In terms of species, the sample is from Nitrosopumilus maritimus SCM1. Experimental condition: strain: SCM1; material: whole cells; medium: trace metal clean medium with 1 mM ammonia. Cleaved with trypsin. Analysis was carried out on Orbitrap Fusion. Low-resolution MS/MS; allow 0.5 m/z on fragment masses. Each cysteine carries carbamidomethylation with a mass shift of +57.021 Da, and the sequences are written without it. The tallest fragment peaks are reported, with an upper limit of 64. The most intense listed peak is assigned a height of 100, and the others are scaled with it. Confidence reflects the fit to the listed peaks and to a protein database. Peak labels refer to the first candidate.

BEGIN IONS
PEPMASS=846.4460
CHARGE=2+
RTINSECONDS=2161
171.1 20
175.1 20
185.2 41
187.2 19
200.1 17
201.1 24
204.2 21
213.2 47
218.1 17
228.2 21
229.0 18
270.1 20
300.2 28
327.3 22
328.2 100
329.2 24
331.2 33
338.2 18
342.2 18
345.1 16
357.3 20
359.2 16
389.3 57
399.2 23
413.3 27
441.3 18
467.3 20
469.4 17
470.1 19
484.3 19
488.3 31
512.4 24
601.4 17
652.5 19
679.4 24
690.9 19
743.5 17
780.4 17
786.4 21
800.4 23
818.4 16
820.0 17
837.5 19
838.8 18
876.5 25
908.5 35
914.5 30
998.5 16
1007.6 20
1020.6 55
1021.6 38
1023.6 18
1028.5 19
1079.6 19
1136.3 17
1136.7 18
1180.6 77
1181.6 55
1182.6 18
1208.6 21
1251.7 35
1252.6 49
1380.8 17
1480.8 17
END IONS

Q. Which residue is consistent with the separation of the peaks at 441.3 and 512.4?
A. Spacing 71.1 -> alanine (A), residue mass 71.0.

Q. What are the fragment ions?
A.
ion	m/z
y2	204.2
y4	389.3
y5	488.3
y6	601.4
y9	876.5
y11	1020.6
y12	1180.6
y13	1251.7
b2	213.2
b3	328.2
b4	441.3
b5	512.4
y2-17	187.2
a2	185.2
a3	300.2
a4	413.3
a5	484.3
p-18^2	837.5
y11 isotope	1021.6
y12 isotope	1181.6

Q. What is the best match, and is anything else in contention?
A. VLDLACGSGAFLVNAGK, 0.99

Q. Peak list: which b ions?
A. b2, b3, b4 and b5.